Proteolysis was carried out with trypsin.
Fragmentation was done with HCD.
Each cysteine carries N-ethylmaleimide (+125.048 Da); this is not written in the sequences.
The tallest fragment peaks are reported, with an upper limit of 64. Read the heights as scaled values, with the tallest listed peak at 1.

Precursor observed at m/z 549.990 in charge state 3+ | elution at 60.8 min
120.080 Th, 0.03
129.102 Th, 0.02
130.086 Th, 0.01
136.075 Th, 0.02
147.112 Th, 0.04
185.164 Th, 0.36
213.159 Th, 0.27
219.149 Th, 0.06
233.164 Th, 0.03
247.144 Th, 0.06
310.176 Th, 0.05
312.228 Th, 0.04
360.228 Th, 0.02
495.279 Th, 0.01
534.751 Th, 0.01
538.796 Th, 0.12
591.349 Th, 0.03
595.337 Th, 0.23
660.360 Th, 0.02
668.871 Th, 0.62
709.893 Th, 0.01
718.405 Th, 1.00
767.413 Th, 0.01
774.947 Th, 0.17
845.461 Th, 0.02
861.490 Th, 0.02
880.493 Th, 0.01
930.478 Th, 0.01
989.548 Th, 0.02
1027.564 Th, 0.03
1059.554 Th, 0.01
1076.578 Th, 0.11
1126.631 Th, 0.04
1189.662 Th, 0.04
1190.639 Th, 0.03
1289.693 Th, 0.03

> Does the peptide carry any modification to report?
No modifications to list.

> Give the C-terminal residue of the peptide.
K, lysine.

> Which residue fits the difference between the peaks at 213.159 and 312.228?
A difference of 99.069 is observed; it matches valine (V), residue mass 99.068.

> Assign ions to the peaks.
- imm F, 120.08
- y_1-H2O, 129.10
- y_1-NH3, 130.09
- imm Y, 136.08
- y_1, 147.11
- a_2, 185.16
- b_2, 213.16
- VF-CO internal, 219.15
- VF internal, 247.14
- y_2, 310.18
- b_3, 312.23
- LVF internal, 360.23
- y_8++, 495.28
- y_9++, 538.80
- y_5, 591.35
- y_10++, 595.34
- y_11-NH3++, 660.36
- y_11++, 668.87
- y_12-NH3++, 709.89
- y_12++, 718.41
- y_13++, 774.95
- y_7, 861.49
- y_8, 989.55
- y_9-NH3, 1059.55
- y_9, 1076.58
- y_10, 1189.66

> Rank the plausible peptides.
  VLVFISQNRPALYK: 99%

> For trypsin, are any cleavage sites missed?
No missed cleavages.

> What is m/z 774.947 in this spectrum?
The m/z 774.947 peak is y_13++, meaning the last 13 residues (LVFISQNRPALYK), charge 2+.